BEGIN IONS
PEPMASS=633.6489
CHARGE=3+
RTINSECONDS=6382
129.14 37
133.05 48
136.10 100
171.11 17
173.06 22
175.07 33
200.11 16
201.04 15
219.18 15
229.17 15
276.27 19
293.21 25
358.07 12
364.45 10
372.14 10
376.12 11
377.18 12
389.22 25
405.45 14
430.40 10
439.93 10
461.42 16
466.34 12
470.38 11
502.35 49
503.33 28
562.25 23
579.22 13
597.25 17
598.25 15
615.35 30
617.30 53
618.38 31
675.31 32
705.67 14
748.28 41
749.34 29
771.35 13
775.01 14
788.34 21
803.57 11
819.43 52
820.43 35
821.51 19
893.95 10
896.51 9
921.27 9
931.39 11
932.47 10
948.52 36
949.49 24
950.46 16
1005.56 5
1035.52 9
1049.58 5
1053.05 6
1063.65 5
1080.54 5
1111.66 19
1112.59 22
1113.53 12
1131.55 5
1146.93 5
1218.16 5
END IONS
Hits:
#1 IGGGGFGEIYEAMDLLTR: very strong
Modifications: none
Chemical formula: C84H131N21O27S
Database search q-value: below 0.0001
Taxon: Mus musculus
Residues the ladder does not order: I1-G2, G3-E8
Ions assigned: [(175.07, "y1"), (276.27, "y2"), (389.22, "y3"), (502.35, "y4"), (617.30, "y5"), (748.28, "y6"), (819.43, "y7"), (948.52, "y8"), (1111.66, "y9"), (171.11, "b2"), (675.31, "b8"), (788.34, "b9"), (1080.54, "b11"), (803.57, "b16-H2O^2+"), (200.11, "a3"), (136.10, "Imm-Y"), (820.43, "y7 iso1"), (949.49, "y8 iso1")]

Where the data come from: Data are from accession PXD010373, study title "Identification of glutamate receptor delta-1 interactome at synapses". The sample material stems from Mus musculus. Experimental condition: strain: Swiss; material: brain synaptic membrane fraction; time: postnatal day 15; extract: immunoprecipitation, on-bead tryptic digest. Protein cleavage by trypsin. MS/MS on Orbitrap Fusion Lumos, fragmentation by HCD. Fragment m/z values are accurate only to about 0.5.